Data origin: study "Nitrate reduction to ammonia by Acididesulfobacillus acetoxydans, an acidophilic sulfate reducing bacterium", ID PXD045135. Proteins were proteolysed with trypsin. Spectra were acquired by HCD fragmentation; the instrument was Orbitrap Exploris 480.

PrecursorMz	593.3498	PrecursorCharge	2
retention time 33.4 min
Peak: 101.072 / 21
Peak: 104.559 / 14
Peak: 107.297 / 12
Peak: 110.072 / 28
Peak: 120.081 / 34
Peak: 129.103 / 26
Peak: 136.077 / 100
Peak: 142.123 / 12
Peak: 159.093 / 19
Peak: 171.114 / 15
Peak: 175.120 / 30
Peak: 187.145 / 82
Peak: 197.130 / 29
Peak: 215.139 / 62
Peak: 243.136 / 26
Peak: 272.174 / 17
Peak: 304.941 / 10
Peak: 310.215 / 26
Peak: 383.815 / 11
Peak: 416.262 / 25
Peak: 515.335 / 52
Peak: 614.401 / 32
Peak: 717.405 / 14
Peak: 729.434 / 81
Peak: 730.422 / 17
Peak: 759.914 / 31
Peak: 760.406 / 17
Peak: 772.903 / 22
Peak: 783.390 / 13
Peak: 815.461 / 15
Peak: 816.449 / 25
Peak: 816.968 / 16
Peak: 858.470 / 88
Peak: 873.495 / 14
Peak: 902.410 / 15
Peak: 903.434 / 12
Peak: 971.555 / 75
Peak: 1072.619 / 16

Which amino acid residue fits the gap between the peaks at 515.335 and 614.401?
The step is 99.066; valine (V) has residue mass 99.068 and matches it.

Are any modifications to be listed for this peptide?
Negative.

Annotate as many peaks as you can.
- 858.470: y(8)
- 187.145: a(2)
- 729.434: y(7)
- 971.555: y(9)
- 215.139: b(2)
- 515.335: y(5)
- 614.401: y(6)
- 175.120: y(1)
- 197.130: b(2)-H2O
- 310.215: b(3)-H2O
- 243.136: LE internal
- 416.262: y(4)
- 1072.619: y(10)
- 171.114: VA internal

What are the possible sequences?
* LTLEDVVAVAR [99%]

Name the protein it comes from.
Histidine ammonia-lyase (hutH, A0A8S0WEK6), residues 16 to 26.

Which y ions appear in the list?
y1, y4, y5, y6, y7, y8, y9 and y10.